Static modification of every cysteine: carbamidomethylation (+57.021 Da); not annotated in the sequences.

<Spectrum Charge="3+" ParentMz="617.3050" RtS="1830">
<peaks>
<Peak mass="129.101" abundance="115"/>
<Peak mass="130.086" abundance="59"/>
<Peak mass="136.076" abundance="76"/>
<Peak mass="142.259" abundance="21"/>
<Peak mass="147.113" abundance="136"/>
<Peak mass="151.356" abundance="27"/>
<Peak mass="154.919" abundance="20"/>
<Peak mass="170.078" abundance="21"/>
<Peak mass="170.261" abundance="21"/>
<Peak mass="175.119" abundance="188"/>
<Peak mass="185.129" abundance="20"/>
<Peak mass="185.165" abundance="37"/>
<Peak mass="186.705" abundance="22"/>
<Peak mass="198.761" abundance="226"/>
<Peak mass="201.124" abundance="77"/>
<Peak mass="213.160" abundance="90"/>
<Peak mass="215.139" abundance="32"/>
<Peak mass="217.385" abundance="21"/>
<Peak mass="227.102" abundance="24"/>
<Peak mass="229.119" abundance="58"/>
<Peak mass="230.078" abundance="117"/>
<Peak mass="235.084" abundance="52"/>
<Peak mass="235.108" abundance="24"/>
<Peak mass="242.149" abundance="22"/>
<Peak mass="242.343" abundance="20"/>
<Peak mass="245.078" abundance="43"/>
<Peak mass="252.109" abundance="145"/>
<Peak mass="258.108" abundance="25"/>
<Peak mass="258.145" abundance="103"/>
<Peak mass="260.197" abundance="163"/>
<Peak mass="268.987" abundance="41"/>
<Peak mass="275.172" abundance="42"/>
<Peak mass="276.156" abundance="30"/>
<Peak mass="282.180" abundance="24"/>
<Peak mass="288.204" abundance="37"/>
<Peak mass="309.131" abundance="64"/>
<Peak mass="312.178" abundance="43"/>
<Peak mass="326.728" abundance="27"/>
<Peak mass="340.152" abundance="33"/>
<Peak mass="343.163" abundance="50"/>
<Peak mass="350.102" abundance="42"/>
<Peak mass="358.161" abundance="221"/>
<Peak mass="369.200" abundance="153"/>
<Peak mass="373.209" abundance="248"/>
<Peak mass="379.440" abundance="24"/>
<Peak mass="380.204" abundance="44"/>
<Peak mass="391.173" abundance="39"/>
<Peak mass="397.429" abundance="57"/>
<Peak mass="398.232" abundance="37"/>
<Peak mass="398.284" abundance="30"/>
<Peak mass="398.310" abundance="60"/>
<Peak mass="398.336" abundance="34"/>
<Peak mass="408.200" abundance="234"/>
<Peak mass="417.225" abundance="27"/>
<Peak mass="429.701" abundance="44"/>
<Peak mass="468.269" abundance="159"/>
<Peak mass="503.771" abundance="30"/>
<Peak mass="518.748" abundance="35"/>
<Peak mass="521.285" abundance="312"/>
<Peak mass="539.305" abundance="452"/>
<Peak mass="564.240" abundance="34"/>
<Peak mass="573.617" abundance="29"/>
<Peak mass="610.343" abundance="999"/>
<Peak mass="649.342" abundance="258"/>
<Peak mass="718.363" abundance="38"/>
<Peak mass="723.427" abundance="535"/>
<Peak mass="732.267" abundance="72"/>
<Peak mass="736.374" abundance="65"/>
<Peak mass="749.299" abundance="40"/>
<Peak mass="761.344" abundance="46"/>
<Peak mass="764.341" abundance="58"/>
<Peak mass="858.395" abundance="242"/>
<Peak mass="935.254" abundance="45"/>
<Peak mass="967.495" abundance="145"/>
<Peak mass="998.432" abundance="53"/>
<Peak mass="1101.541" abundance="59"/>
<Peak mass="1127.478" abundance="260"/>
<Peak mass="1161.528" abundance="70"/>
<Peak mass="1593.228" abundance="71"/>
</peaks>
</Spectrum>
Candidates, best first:
  NHGVIQSM[Oxidation]DEIAAVGHR, probability 0.99
Mods: oxidation on M8
Explained intensity: 61%
From protein: Acetate kinase (ackA, A0A0B7H073)
Position in protein: 75-91
Neutral mass: 1848.893 Da
Residues whose order the peaks leave open: N1-H2
Ions assigned:
610.343: y6+
723.427: y7+
539.305: y5+
521.285: b5+
1127.478: b10+
649.342: b6+
408.200: b4+
358.161: DEI internal
175.119: y1+
468.269: y4+
369.200: y3+
967.495: y9+
252.109: b2+
213.160: VI internal
736.374: b7+
309.131: b3+
998.432: b9+
235.084: b2-NH3+
380.204: a4+
312.178: y2+
245.078: DE internal
350.102: SM[Oxidation]D internal
391.173: b4-NH3+
718.363: b7-H2O+
185.165: VI-CO internal
564.240: b10++
340.152: DEI-H2O internal
242.149: IQ internal
185.129: IA internal

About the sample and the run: The sample: organism: Treponema phagedenis; material: cell pellet. Protease used: trypsin. The instrument in this experiment was Q Exactive.